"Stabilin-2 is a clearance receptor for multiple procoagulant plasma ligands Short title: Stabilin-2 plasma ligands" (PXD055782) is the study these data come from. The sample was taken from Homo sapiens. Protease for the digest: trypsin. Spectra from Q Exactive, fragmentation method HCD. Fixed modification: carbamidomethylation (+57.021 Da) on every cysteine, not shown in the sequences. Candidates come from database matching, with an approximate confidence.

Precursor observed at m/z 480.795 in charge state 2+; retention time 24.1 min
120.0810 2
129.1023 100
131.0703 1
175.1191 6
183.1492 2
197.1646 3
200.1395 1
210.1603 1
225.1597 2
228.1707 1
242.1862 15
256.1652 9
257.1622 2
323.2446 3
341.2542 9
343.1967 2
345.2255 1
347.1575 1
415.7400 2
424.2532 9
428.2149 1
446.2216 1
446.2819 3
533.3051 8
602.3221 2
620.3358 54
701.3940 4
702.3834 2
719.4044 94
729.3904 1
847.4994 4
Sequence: LKVSSTAVR 99%
Mods: none; Molecular formula: C41H77N13O13; Bond coverage: 6 of 8; Organism: Homo sapiens; Precursor neutral mass: 959.575 Da; Order not shown by the fragments: S5-T6, A7-V8
Peaks accounted for:
- 175.1191: y1
- 345.2255: y3
- 533.3051: y5
- 620.3358: y6
- 719.4044: y7
- 847.4994: y8
- 424.2532: y8 2+
- 242.1862: b2
- 341.2542: b3
- 257.1622: y2-NH3
- 602.3221: y6-H2O
- 701.3940: y7-H2O
- 702.3834: y7-NH3
- 415.7400: y8-NH3 2+
- 225.1597: b2-NH3
- 323.2446: b3-H2O
- 228.1707: int(KV)
- 347.1575: int(SSTA)